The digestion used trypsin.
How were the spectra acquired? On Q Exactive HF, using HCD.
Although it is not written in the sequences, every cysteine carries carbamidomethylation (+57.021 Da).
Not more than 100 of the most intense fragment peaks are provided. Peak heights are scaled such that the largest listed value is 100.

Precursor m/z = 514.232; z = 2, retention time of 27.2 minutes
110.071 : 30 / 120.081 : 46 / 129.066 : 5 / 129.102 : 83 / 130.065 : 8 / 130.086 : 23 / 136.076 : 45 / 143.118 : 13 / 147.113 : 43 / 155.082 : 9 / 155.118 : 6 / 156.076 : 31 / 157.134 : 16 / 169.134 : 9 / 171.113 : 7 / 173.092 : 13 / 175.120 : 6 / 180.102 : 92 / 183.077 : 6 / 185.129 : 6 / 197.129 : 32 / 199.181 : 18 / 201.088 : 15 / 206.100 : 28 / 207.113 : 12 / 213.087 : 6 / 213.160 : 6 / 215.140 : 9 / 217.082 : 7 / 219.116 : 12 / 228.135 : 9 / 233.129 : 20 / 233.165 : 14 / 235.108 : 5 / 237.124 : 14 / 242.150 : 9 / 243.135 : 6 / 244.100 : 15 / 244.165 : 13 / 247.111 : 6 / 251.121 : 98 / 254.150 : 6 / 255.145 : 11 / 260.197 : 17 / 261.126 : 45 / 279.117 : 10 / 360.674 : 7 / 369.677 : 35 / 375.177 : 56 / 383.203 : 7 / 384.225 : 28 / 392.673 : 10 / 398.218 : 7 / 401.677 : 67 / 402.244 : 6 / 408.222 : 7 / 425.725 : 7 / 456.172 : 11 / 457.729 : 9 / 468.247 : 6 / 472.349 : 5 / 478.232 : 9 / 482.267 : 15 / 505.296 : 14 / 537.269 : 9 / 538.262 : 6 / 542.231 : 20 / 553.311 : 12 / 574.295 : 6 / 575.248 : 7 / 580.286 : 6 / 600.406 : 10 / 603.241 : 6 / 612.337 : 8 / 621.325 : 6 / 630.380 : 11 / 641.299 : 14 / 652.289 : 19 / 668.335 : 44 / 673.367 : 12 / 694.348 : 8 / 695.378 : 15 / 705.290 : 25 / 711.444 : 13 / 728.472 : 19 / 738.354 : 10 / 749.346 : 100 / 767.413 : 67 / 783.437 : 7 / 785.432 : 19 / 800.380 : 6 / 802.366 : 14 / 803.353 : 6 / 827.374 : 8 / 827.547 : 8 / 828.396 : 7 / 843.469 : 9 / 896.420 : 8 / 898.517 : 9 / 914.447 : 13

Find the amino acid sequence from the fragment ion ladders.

The precursor is at m/z 514.232, its charge is 2+, and its neutral mass is 1026.449 Da.

Reading from the C-terminal end, the y series starts at water plus a proton (19.018):
y1 147.113: +128.095 = K
y3 408.222: +261.109 = perhaps F + N (order unknown)
y4 537.269: +129.047 = E
y5 652.289: +115.020 = D
y6 749.346: +97.057 = P
y7 896.420: +147.074 = F
The last y ion falls 131.04 short of MH+, which corresponds to M

That gives MFPDE[261.109 Da]K; these steps do not settle the rest.

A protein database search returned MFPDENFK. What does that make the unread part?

NF weighs 261.111, for the gap of 261.109.
Its calculated mass is 1026.448 Da, and the precursor gives 1026.449.

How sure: 99%
Annotated peaks: 120.081 (imm(F)); 129.102 (y1-H2O); 130.086 (y1-NH3); 147.113 (y1); 251.121 (a2); 279.117 (b2); 375.177 (y6^2); 408.222 (y3); 456.172 (PDEN internal); 537.269 (y4); 603.241 (PDENF internal); 652.289 (y5); 749.346 (y6); 896.420 (y7)